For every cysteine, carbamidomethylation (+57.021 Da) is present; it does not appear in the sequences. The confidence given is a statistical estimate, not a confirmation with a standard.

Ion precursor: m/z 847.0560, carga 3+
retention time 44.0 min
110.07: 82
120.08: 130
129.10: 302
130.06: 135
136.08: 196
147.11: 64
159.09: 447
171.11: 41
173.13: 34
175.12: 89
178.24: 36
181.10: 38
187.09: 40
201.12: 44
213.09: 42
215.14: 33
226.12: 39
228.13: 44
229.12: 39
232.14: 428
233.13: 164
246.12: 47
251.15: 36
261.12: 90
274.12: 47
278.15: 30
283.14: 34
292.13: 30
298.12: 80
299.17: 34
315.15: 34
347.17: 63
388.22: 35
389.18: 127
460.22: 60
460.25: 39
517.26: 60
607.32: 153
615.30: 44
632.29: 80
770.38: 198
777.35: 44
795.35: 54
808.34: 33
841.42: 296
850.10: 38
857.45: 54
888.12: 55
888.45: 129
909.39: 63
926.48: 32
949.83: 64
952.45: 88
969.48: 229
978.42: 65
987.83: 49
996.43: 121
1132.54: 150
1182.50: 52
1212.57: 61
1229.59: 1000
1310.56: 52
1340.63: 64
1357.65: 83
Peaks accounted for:
y1: 175.12
y2: 232.14
y3: 347.17
y4: 460.25
y5: 607.32
y6: 770.38
y7: 841.42
y8: 969.48
y9: 1132.54
y10: 1229.59
y10^2+: 615.30
y11: 1357.65
b4: 388.22
b5: 517.26
b6: 632.29
b7: 795.35
b8: 909.39
b9: 996.43
b10: 1182.50
b11: 1310.56
y8-17: 952.45
y10-17: 1212.57
y11-17: 1340.63
b3-18: 299.17
b7-18: 777.35
b9-18: 978.42
int. LD-28: 201.12
int. QP: 226.12
int. LD: 229.12
int. PY-28: 233.13
int. SW-28: 246.12
int. PY: 261.12
int. SW: 274.12
int. YQ: 292.13
int. WQ: 315.15
int. QPY: 389.18
int. PYQA: 460.22
immonium F: 120.08
immonium Y: 136.08
immonium W: 159.09
Shortlist:
1. TSKAEDYNSWQPYQAYFLDGR 0.99
Mods: none | Calculated mass: 2538.1452 Da | Bonds covered: 17 of 20 | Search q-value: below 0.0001 | Stretches of unproven order: T1-A4

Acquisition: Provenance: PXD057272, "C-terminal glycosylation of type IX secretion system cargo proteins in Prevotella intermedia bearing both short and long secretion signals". The sample comes from Prevotella intermedia ATCC 25611 = DSM 20706. Digestion protease: trypsin. The experiment used Orbitrap Fusion Lumos as its mass spectrometer.